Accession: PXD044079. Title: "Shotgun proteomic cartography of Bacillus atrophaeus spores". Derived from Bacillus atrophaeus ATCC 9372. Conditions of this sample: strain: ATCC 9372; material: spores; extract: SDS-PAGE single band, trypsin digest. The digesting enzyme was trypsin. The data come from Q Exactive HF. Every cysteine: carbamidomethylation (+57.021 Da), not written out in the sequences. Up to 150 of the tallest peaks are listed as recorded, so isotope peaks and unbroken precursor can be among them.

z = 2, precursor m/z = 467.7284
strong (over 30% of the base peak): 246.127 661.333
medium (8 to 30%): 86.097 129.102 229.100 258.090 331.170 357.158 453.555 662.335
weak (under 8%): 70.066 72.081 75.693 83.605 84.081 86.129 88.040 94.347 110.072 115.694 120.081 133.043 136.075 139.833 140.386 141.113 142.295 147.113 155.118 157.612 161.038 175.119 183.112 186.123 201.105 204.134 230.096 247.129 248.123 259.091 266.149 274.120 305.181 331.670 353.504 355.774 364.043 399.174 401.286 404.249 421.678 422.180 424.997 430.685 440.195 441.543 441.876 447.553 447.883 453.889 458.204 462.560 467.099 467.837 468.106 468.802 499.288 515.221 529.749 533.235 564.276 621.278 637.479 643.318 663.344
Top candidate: CIPCVTGK (0.99)
PTMs: only the fixed ones; Formula: C38H67N11O12S2; Monoisotopic mass: 933.4412 Da; Mass error: +1.1 ppm; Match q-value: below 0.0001; Protein match: L-threonine 3-dehydrogenase (tdh, A0ABM5LWF4); Species: Bacillus atrophaeus; Measured neutral mass: 933.442 Da
Assigned peaks: imm. P (70.066), imm. V (72.081), imm. K-NH3 (84.081), imm. L/I (86.097), y1-H2O (129.102), a1 (133.043), y1 (147.113), y2-H2O (186.123), y2 (204.134), PC-CO internal (230.096), a2 (246.127), a2 13C (247.129), PC internal (258.090), PC internal 13C (259.091), b2 (274.120), y3 (305.181), y6++ (331.170), y6++ 13C (331.670), PCV internal (357.158), y4 (404.249), PCVT internal (458.204), y5 (564.276), y6-H2O (643.318), y6 (661.333), y6 13C (662.335), y6 13C2 (663.344)